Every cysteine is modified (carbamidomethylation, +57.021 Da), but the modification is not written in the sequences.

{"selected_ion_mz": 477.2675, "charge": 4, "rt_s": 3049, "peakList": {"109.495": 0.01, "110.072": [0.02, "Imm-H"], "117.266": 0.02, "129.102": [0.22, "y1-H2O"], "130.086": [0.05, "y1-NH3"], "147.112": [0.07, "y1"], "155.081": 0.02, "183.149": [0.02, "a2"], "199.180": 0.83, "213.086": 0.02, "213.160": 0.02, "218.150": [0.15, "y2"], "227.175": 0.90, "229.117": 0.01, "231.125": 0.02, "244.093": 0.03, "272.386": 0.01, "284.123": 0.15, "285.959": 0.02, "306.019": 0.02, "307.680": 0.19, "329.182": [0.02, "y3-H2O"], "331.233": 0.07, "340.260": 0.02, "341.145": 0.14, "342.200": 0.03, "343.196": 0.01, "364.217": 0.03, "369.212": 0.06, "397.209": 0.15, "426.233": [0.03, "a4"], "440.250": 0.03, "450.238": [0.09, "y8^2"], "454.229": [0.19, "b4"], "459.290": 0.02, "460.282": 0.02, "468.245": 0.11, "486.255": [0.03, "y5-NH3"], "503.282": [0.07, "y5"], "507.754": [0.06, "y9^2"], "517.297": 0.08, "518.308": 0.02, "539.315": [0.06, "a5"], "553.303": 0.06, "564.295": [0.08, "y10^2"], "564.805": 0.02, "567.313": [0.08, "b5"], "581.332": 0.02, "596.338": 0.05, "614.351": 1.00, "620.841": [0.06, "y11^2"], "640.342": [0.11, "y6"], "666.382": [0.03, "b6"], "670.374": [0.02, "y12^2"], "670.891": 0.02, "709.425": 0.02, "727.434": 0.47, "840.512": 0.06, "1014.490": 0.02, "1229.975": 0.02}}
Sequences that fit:
* IPDQLVILDMKHGVEAK (confidence 99%)
Chemical formula: C85H144N22O25S
Theoretical neutral mass: 1905.0394 Da
Intensity explained: 23%
Cleavages seen: 10 of 16
Protein: Transmembrane emp24 domain-containing protein 10 (TMED10, P49755)
Taxon: Homo sapiens
Observed mass: 1905.041 Da
Residues the ladder does not order: I1-Q4, M10-K11, G13-E15

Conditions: The sample was prepared from Homo sapiens. The study asks whether proteolytic degradation of podocyte cytoskeletal proteins in kidneys donated after brain death relates to post-transplant graft dysfunction. Pooled donor kidney biopsies from suboptimal and good outcome groups were separated by SDS-PAGE, and gel lanes were cut into slices for protein topography and migration analysis (PROTOMAP). Each pool was run in two aliquot lanes. Recorded for this sample: run type: fraction series; material: kidney cortex biopsy, pooled; fraction: gel slice 21. The protein sample was treated with trypsin for digestion. For these measurements the instrument was Q Exactive HF.